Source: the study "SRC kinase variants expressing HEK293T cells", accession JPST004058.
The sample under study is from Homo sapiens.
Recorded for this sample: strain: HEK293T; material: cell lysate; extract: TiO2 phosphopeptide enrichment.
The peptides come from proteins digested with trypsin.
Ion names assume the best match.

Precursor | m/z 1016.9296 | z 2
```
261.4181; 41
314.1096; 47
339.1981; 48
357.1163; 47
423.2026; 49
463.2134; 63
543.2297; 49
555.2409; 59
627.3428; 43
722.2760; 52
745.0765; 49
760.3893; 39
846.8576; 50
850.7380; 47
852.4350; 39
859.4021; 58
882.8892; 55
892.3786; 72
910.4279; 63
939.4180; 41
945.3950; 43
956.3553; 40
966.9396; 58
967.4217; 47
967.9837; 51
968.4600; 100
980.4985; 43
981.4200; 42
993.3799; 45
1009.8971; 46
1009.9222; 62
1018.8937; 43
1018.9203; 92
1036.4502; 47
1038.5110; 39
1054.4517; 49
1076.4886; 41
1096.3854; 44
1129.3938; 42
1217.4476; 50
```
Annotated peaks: 463.2134 b4, 882.8892 y15-H3PO4^2, 939.4180 a8, 967.4217 b8, 968.4600 y9-H3PO4, 981.4200 y16^2, 1036.4502 b9-H2O, 1054.4517 b9
Best hit: AVEYFQDNSPDS(ph)PELNK (confidence 85%) / AVEYFQDNS(ph)PDSPELNK (confidence 5%)
The site of the modification is ambiguous.
Modified residues: phosphorylation on S12
Theoretical neutral mass: 2031.8463 Da
Protein match: Exocyst complex component 7 (EXOC7, Q9UPT5)
Location: 122-138
Organism: Homo sapiens
Measured neutral mass: 2031.845 Da
Residues the ladder does not order: V2-Y4, F5-N8, P10-K17